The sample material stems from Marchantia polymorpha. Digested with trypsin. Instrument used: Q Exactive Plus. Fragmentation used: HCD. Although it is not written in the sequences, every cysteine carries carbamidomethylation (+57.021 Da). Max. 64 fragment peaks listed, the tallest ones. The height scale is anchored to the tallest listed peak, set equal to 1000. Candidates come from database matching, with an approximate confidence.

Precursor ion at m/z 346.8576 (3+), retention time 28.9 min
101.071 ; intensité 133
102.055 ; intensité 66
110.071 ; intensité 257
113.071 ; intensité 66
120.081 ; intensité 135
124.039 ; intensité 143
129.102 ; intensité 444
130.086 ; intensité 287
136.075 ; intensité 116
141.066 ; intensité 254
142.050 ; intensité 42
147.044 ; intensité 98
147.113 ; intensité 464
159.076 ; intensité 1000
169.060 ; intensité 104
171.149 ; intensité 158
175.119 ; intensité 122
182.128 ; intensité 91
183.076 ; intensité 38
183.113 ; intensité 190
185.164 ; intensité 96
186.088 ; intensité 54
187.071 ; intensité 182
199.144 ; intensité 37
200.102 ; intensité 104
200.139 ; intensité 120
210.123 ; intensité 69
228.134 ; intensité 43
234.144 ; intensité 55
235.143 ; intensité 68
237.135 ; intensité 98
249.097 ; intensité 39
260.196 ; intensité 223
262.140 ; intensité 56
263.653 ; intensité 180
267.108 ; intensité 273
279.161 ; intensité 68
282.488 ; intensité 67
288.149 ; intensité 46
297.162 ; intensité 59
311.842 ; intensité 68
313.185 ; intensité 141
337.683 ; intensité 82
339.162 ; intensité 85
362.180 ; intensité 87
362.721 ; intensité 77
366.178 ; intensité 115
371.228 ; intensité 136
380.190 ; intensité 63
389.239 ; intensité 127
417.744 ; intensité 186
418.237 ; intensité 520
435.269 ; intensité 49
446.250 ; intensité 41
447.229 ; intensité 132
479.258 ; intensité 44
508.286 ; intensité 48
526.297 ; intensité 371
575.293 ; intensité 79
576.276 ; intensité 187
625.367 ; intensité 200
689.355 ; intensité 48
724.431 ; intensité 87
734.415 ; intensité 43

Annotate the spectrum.
imm(Q)	101.071
imm(E)	102.055
imm(H)	110.071
y1-H2O	129.102
y1-NH3	130.086
y1	147.113
a2	159.076
b2-H2O	169.060
internal VV-CO	171.149
b2	187.071
internal VV	199.144
internal AQ	200.102
internal QV-CO	200.139
internal QV	228.134
internal VH	237.135
internal HE-H2O	249.097
y2	260.196
y4²⁺	263.653
internal HE	267.108
y5²⁺	313.185
internal HEL-H2O	362.180
y6²⁺	362.721
internal VHE	366.178
y3-H2O	371.228
internal HEL	380.190
y3	389.239
y7-H2O²⁺	417.744
y7-NH3²⁺	418.237
internal VHEL	479.258
y4-H2O	508.286
y4	526.297
y5	625.367
y6	724.431

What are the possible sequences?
{"DAQVVHELK": "99%"}

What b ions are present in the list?
b2.

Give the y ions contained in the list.
y1, y2, y3, y4, y5 and y6.